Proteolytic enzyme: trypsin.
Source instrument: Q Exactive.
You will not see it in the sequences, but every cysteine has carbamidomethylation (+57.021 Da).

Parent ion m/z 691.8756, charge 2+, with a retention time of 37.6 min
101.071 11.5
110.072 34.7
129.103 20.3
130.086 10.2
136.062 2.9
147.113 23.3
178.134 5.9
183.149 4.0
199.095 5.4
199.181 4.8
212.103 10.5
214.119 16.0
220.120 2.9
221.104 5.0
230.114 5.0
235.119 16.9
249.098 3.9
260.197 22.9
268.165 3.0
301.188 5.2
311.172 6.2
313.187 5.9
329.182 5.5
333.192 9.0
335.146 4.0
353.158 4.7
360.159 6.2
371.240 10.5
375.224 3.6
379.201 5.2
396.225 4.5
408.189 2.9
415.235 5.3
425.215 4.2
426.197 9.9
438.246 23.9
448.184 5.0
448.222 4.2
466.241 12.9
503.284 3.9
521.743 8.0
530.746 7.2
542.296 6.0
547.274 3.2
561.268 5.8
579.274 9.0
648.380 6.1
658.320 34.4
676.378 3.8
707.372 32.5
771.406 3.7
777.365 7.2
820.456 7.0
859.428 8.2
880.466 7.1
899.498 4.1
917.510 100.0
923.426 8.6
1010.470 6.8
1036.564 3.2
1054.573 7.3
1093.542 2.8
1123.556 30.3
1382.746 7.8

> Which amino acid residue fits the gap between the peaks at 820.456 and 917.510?
The match is proline (P): gap 97.054, residue mass 97.053.

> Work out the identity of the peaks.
{"y1": 147.113, "y2": 260.197, "y3": 375.224, "y5": 503.284, "y7": 707.372, "y8": 820.456, "y9": 917.510, "y10": 1054.573, "b3": 329.182, "b4": 466.241, "b6": 676.378, "b8": 880.466, "b11": 1123.556, "y1-18": 129.103, "y1-17": 130.086, "y9-18": 899.498, "y10-18": 1036.564, "b3-18": 311.172, "a3": 301.188, "a4": 438.246, "a6": 648.380, "precursor": 1382.746, "int HP": 235.119, "int PIG": 268.165, "int SQH-18": 335.146, "int SQH": 353.158, "int PIGF": 415.235, "imm(Q)": 101.071, "imm(H)": 110.072}

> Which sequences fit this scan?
{"ISQHPIGFGADIK": 0.99}

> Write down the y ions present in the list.
y1, y2, y3, y5, y7, y8, y9 and y10.

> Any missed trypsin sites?
No.

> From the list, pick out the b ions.
b3, b4, b6, b8 and b11.